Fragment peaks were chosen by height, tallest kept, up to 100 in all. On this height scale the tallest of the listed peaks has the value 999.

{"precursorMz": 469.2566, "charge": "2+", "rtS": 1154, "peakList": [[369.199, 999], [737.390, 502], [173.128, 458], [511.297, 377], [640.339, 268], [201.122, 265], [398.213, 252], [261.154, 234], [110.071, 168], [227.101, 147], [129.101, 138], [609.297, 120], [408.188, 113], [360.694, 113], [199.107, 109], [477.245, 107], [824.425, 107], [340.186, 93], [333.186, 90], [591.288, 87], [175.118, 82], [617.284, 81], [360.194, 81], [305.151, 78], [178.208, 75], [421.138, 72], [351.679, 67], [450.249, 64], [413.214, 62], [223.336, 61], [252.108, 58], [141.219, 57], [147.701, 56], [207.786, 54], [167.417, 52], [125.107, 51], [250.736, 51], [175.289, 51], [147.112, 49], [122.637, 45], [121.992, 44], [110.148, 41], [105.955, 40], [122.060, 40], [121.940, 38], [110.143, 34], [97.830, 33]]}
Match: LSPEIHNK
Confidence: almost certain, 99%
Competing matches: none
Mods: none; Protein's organism: Flavobacterium johnsoniae; Neutral mass: 936.499 Da; Order not shown by the fragments: none
Fragment ions: 369.199: y6++ | 737.390: y6 | 173.128: a2 | 511.297: y4 | 640.339: y5 | 201.122: b2 | 398.213: y3 | 261.154: y2 | 110.071: H immonium | 227.101: int(PE) | 129.101: y1-H2O | 199.107: int(PE-CO) | 477.245: int(PEIH) | 824.425: y7 | 340.186: int(PEI) | 591.288: int(PEIHN) | 360.194: y6-H2O++ | 252.108: int(HN) | 147.112: y1

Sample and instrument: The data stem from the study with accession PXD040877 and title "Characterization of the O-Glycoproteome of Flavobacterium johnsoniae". Species sampled: Flavobacterium johnsoniae UW101. Protease for the digest: trypsin. Measured on Orbitrap Fusion Lumos.